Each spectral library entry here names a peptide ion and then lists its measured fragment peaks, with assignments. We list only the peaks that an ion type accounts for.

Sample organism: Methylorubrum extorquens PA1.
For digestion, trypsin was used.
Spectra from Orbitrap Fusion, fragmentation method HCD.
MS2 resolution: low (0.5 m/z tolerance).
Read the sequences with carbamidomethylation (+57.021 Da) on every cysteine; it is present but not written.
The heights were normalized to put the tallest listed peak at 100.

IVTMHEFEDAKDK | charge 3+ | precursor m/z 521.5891
129.05 28 y1-18 / 147.03 20 y1 / 185.10 66 a2 / 213.22 20 b2
262.16 16 y2 / 461.43 25 y4 / 494.40 23 b8^2 / 560.11 90 y9^2
625.71 17 y10^2 / 676.19 100 y11^2 / 725.72 49 y12^2 / 981.67 13 y8
Confidence in the match: 0.99

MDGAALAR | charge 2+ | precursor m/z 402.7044
157.16 25 y1-18 / 175.04 59 y1 / 218.99 27 a2 / 229.19 14 b2-18 or y2-17
246.09 14 y2 / 247.09 24 b2 / 276.25 15 a3 / 359.27 25 y3
430.38 42 y4 / 558.42 100 y6 / 673.54 48 y7 / 674.51 24 y7 M+1
Confidence in the match: 0.99

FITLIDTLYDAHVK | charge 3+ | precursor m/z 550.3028
120.02 70 imm(F) / 136.21 11 imm(Y) / 233.12 100 a2 / 366.74 12 y6^2
454.33 23 y4 / 569.41 31 y5 / 588.26 12 y10^2 or b5 / 686.20 8 y12-18^2
694.95 9 y12^2 / 732.44 47 y6 / 733.47 18 y6 M+1 / 845.63 14 y7
946.62 17 y8 / 1061.72 18 y9 / 1174.72 9 y10
Confidence in the match: 0.99